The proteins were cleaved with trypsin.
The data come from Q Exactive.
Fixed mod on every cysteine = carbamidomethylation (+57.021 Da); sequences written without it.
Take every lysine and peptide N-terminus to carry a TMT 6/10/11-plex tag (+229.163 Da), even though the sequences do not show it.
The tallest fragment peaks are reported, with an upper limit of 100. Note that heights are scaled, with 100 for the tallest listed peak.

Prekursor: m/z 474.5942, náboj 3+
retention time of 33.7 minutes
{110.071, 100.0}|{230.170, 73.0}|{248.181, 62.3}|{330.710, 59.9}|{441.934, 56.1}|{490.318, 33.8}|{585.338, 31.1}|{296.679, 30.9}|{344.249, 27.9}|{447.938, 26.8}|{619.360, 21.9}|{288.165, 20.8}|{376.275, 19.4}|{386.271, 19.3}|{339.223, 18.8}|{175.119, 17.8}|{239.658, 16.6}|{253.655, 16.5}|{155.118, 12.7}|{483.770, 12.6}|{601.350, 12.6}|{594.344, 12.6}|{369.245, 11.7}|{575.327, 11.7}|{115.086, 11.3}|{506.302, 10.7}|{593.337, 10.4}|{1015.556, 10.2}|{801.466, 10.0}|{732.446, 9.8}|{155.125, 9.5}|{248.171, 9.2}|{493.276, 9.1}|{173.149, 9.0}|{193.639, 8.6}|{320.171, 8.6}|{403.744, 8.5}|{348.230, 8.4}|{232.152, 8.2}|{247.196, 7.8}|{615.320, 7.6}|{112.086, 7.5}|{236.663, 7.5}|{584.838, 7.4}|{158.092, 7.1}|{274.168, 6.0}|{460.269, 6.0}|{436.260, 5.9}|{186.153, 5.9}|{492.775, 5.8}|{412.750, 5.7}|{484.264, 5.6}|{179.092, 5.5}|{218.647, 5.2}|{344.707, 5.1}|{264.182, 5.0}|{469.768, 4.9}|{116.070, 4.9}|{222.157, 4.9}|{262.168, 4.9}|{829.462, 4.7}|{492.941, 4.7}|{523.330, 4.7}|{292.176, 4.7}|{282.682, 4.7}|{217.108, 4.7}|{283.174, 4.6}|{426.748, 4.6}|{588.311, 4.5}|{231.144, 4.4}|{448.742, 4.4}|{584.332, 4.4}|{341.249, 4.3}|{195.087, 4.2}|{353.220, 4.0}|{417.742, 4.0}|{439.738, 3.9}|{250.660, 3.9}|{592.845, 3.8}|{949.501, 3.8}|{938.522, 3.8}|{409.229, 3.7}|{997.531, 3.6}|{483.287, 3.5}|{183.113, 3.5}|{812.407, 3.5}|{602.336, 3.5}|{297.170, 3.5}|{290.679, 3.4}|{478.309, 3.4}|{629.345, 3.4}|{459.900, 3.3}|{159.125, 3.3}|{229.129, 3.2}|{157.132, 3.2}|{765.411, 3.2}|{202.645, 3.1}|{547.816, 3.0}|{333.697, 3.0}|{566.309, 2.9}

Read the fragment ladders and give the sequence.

The precursor at m/z 474.5942 with charge 3+ has a neutral mass of 1420.761 Da.

Here is the y series, read from the C-terminus and starting from water plus a proton (19.018):
y1 376.275: +357.257 = K(+229.16)
y2 490.318: +114.043 = N
y3 619.360: +129.042 = E
y4 732.446: +113.086 = L/I
Gap from the last y ion to MH+: 689.32 = a gap, left open

We read the b series from the N-terminus, starting from a proton (1.007):
b1 386.271: +385.264 = R with the terminal +229.16
b2 523.330: +137.059 = H

Between the cleavages of b 523.330 and y 732.446, by the precursor mass: 167.00 = S(+79.97)

It matches RHS(ph)LENK, which is 1420.759 Da by calculation. The ladders do not distinguish L from I.

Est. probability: 99%
Interpreted peaks: immonium H (110.071); immonium R-NH3 (112.086); b1^2 (193.639); whole tag (230.170); b2-NH3^2 (253.655); b2^2 (262.168); b3-H3PO4^2 (296.679); b4-H3PO4^2 (353.220); y1 (376.275); b1 (386.271); b5-H3PO4^2 (417.742); prec-H3PO4^3 (441.934); y6-H3PO4^2 (469.768); y2 (490.318); b2-NH3 (506.302); b2 (523.330); y3-H2O (601.350); y3-NH3 (602.336); y3 (619.360); y4 (732.446); y5-H3PO4 (801.466); y6-H3PO4 (938.522)